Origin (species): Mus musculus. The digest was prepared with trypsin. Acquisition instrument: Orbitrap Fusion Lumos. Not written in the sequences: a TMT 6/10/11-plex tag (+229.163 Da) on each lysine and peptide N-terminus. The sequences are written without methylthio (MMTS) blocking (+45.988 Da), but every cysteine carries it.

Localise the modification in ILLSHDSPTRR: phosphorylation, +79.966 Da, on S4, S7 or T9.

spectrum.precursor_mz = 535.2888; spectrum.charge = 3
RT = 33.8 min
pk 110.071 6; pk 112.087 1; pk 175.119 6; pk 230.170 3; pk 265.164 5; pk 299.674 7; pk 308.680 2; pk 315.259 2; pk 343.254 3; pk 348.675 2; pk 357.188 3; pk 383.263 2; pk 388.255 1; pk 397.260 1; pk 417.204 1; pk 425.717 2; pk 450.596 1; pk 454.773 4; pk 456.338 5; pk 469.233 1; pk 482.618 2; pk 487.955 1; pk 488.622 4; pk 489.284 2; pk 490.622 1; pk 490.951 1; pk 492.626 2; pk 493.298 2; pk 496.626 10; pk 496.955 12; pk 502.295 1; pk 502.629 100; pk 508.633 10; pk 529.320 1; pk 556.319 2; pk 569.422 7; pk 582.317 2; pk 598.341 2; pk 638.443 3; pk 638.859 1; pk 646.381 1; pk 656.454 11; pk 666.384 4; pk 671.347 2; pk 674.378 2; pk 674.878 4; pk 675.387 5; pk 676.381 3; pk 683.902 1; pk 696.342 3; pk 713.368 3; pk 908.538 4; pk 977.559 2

Judged by y(4)++ at 265.164 and y(4) at 529.320, the fit is to S7 and not to T9. Modification at S7 explains b(6)++ at 454.773, b(4) at 656.454 and b(6) at 908.538; modification at S4 does not. Modification site S7, peptide ILLSHDS(ph)PTRR.

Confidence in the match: 99%
Interpreted peaks: y(1) = 175.119, y(4) = 529.320, y(4)++ = 265.164, b(1) = 343.254, b(2) = 456.338, b(3) = 569.422, b(4) = 656.454, b(5)++ = 397.260, b(6) = 908.538, b(6)++ = 454.773, y(5)-H3PO4 = 598.341, y(5)-H3PO4++ = 299.674, y(6)-H3PO4 = 713.368, y(6)-H3PO4++ = 357.188, y(7)-H3PO4++ = 425.717, y(8)-H3PO4++ = 469.233, y(10)-H3PO4++ = 582.317, b(4)-H2O = 638.443, b(5)-H2O++ = 388.255, b(7)-H3PO4 = 977.559, b(7)-H3PO4++ = 489.284, b(10)-H3PO4++ = 666.384, a(1) = 315.259, p-H3PO4+++ = 502.629, Imm-H = 110.071, Imm-R-NH3 = 112.087, intact tag = 230.170